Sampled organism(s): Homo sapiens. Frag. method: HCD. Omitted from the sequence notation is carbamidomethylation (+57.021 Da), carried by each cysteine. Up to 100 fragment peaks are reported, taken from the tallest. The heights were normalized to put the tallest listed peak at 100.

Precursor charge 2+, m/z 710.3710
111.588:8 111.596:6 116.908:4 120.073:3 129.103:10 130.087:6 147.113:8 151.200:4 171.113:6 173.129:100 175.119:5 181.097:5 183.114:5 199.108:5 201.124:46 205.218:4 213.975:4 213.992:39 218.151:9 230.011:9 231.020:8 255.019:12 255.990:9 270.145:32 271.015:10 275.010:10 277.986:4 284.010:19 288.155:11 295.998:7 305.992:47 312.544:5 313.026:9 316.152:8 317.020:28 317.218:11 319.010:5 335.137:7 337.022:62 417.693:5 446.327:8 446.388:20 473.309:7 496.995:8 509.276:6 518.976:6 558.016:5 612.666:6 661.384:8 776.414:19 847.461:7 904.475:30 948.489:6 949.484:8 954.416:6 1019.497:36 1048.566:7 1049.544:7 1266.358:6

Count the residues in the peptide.
It contains 15 residues.

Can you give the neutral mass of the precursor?
With 1.00728 as the proton mass, (m/z − 1.00728) × 2 = 1418.727 Da.

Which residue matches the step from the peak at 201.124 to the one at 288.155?
The gap is 87.031, which matches serine (S), residue mass 87.032.

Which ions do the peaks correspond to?
mz,ion
147.113,y1 +K
218.151,y2 +A
317.218,y3 +V
473.309,y5 +GV
661.384,y7 +ST
776.414,y8 +D
847.461,y9 +A
904.475,y10 +G
1019.497,y11 +D
201.124,b2 +SL
288.155,b3 +S
129.103,y1-H2O
130.087,y1-NH3
183.114,b2-H2O
270.145,b3-H2O
173.129,a2
171.113,VA internal
316.152,SLD internal

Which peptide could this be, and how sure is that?
SLSLDGADSTGVVAK
Estimated confidence: 99%
Next best: none